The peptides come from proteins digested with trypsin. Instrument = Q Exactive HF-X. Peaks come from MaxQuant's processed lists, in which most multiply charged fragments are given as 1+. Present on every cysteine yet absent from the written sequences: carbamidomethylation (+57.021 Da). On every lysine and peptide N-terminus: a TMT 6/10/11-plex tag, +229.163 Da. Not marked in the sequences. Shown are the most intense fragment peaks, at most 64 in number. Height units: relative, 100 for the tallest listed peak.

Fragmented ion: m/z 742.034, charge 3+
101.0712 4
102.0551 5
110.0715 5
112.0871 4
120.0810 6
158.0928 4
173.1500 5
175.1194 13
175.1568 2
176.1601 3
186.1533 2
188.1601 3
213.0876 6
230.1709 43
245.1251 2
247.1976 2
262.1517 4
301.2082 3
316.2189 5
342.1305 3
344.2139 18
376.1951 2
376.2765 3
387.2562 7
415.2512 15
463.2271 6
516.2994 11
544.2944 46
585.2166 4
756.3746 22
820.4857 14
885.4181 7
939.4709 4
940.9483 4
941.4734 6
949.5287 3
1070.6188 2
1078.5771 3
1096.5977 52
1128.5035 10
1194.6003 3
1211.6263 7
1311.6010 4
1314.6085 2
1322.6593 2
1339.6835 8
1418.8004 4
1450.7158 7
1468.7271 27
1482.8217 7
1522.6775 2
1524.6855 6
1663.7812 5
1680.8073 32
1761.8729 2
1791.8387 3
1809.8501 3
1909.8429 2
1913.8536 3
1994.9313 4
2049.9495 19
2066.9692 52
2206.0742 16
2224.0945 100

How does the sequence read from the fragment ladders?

The 3+ precursor ion, m/z 742.034, has neutral mass 2223.080 Da.

y ions in order from the C-terminus, measured from water plus a proton (19.018):
y1 175.1194: +156.1016 = R
y2 262.1517: +87.0323 = S
y3 376.1951: +114.0434 = N
y4 463.2271: +87.0320 = S
y5 820.4857: +357.2586 = K(+229.16)
y6 949.5287: +129.0430 = E
y7 1096.5977: +147.0690 = F
y8 1211.6263: +115.0286 = D
y9 1339.6835: +128.0572 = Q
y10 1468.7271: +129.0436 = E
y12 1680.8073: +212.0802 = maybe D + P; order not shown
y13 1809.8501: +129.0428 = E
Delta (MH+ - last y): 414.24 = maybe A + N, or G + Q, after taking off the terminal +229.16; order not shown

b ladder, read from the N-terminal end, beginning with a proton (1.007):
b1 344.2139: +343.2066 = N with the terminal +229.16
b2 415.2512: +71.0373 = A
b3 544.2944: +129.0432 = E
b5 756.3746: +212.0802 = maybe D + P; order not shown
b6 885.4181: +129.0435 = E
b8 1128.5035: +243.0854 = maybe D + Q, or E + N, or G + W; order not shown
b? 1761.8729: +633.3694 = a gap of unknown composition

Together the steps give NAE(212.0802 Da)EQDFEKSNSR, with each open stretch written as its mass.

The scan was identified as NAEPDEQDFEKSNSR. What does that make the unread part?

212.0802: PD, 212.080 by calculation
Whole peptide: calculated 2223.081 Da, measured 2223.080.

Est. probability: 99%
Matched peaks:
* 175.12 = y1
* 262.15 = y2
* 376.20 = y3
* 463.23 = y4
* 820.49 = y5
* 949.53 = y6
* 1096.60 = y7
* 1211.63 = y8
* 1339.68 = y9
* 1468.73 = y10
* 1680.81 = y12
* 1809.85 = y13
* 940.95 = y14 2+
* 344.21 = b1
* 415.25 = b2
* 544.29 = b3
* 756.37 = b5
* 885.42 = b6
* 1128.50 = b8
* 1761.87 = b11
* 158.09 = y1-NH3
* 245.13 = y2-NH3
* 1078.58 = y7-H2O
* 1194.60 = y8-NH3
* 1322.66 = y9-NH3
* 1450.72 = y10-H2O
* 1663.78 = y12-NH3
* 1791.84 = y13-H2O
* 316.22 = a1
* 387.26 = a2
* 516.30 = a3
* 2224.09 = p
* 213.09 = PD internal
* 342.13 = EPD internal
* 585.22 = PDEQD internal
* 101.07 = Imm-Q
* 102.06 = Imm-E
* 112.09 = Imm-R-NH3
* 120.08 = Imm-F
* 230.17 = cleaved tag